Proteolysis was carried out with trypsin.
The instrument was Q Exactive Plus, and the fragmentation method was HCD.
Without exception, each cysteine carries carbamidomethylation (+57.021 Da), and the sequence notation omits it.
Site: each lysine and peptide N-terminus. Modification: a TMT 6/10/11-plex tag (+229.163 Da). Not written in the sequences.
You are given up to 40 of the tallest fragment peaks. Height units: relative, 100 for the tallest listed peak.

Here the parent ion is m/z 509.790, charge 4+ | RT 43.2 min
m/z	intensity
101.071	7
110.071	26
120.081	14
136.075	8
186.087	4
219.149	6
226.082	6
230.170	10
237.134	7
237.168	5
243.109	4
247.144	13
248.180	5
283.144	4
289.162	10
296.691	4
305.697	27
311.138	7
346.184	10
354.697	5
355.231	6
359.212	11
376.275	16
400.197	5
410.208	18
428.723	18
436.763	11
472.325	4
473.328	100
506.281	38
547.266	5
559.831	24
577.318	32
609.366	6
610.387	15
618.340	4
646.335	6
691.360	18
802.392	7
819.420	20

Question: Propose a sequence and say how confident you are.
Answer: EFANQVVFYVHPK - very strong, 99%

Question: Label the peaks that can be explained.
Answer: [(376.28, "y1"), (473.33, "y2"), (237.17, "y2^2"), (610.39, "y3"), (305.70, "y3^2"), (355.23, "y4^2"), (436.76, "y5^2"), (559.83, "y7^2"), (609.37, "y8^2"), (359.21, "b1"), (506.28, "b2"), (577.32, "b3"), (691.36, "b4"), (819.42, "b5"), (802.39, "b5-NH3"), (186.09, "int(AN)"), (219.15, "int(VF-CO)"), (237.13, "int(VH)"), (243.11, "int(NQ)"), (247.14, "int(VF)"), (283.14, "int(FY-CO)"), (311.14, "int(FY)"), (400.20, "int(YVH)"), (410.21, "int(VFY)"), (547.27, "int(FYVH)"), (101.07, "imm(Q)"), (110.07, "imm(H)"), (120.08, "imm(F)"), (136.08, "imm(Y)"), (230.17, "whole tag")]

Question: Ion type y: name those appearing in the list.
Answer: y1, y2, y3, y4, y5, y7 and y8.

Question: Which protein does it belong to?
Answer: Large ribosomal subunit protein uL23 (rplW, A0A6P1ZCS1), residues 21 to 33.

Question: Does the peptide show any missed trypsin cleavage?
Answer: No.

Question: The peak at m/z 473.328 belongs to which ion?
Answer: m/z 473.328 is due to y2, that is, the last 2 residues (PK), charge 1+.